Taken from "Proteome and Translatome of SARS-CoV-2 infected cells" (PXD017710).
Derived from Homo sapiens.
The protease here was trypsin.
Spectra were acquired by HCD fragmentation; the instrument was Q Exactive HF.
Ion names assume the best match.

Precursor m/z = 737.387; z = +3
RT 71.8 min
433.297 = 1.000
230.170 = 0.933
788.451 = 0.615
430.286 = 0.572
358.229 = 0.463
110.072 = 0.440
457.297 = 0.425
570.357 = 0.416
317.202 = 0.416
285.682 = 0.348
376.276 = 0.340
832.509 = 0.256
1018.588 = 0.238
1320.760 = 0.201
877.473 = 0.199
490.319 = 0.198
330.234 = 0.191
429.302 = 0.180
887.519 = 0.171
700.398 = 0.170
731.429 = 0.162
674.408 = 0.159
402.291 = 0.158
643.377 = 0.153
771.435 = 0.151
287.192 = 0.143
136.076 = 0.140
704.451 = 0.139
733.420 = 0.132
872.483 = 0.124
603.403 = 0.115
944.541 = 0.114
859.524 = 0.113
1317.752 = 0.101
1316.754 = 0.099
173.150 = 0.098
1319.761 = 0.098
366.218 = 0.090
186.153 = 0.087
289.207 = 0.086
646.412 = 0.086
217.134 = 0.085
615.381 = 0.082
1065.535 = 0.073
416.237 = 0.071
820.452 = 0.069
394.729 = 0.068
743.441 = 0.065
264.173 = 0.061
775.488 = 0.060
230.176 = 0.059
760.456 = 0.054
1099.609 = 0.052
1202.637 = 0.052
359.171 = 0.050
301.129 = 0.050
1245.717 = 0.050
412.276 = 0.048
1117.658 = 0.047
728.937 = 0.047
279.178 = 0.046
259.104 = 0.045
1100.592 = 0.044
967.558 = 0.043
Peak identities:
- 110.072: H immonium
- 136.076: Y immonium
- 230.170: tag ion
- 259.104: int. GNS
- 285.682: y3++
- 289.207: a1+
- 301.129: int. YH
- 317.202: b1+
- 359.171: int. PFGG
- 376.276: y1+
- 402.291: a2+
- 412.276: b2-H2O+
- 430.286: b2+
- 433.297: y2+
- 570.357: y3+
- 646.412: a4+
- 674.408: b4+
- 731.429: b5+
- 733.420: y4+
- 760.456: a6+
- 788.451: b6+
- 820.452: y5+
- 859.524: a7+
- 877.473: y6+
- 887.519: b7+
- 944.541: b8+
- 1065.535: y8+
- 1202.637: b11+
Plausible peptides:
1) [+229.1629]-SLPFGGVGNSGMGSYHGK[+229.1629], 0.99
Modified residues: a TMT 6/10/11-plex tag on the N-terminus and a TMT 6/10/11-plex tag on K18; Elemental formula: C92[13C]8H154N24[15N]2O28S; Calculated mass: 2209.1356 Da; Intensity explained: 60%; Cleavages seen: 15 of 17; Taxon: Homo sapiens; Observed mass: 2209.139 Da; Cleavage: one end was not made by the enzyme; Residues the ladder does not order: P3-F4, N9-S10